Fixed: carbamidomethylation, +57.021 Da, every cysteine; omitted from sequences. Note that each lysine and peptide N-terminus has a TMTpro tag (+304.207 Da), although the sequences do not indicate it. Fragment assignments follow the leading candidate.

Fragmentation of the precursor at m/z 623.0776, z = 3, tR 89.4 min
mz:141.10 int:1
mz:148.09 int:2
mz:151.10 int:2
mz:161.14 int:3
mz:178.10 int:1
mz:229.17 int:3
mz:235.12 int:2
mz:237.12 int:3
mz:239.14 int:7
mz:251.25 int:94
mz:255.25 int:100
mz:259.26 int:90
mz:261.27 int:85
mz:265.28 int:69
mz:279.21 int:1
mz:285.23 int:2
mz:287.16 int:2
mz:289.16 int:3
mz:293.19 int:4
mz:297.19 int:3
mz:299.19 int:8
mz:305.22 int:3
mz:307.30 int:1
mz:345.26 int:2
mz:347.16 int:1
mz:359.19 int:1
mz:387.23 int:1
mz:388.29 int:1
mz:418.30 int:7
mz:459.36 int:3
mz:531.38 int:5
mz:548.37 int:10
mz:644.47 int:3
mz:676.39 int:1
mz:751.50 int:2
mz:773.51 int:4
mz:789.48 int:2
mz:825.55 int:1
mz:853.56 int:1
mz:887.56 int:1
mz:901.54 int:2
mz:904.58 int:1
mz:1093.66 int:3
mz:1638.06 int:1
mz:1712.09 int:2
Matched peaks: 548.37 is y2 +PK, 418.30 is b1 +I, 531.38 is b2 +I, 644.47 is b3 +I, 773.51 is b4 +E, 887.56 is b5 +N
Candidates:
#1 IIIENKPK - high
PTMs: only the fixed ones; Molecular formula: C68[13C]21H154N14[15N]6O21; Backbone bonds with an ion: 6 of 7; Source protein: DNA topoisomerase 2-alpha (TOP2A, P41515); Protein positions: 1062-1069; Neutral mass: 1866.211 Da; Order taken from the database: P7-K8

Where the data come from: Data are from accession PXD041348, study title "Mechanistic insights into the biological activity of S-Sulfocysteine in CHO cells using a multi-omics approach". Sample: Cricetulus griseus. The study examines how S-sulfocysteine, a cysteine derivative used in feeds, is taken up and metabolized by antibody-producing CHO-K1 GS cells during a fed-batch process. Cells fed cysteine or S-sulfocysteine were sampled over culture days for metabolomics and TMT-based proteomics. These runs are high-pH fractions of one TMT-multiplexed day-10 proteome sample. Sample details: run type: fraction series; strain: CHO-K1 GS; material: cells; extract: tryptic peptides, high pH reversed-phase fraction; fraction: fraction 4. Proteins were digested with trypsin. Instrument of acquisition: timsTOF Pro.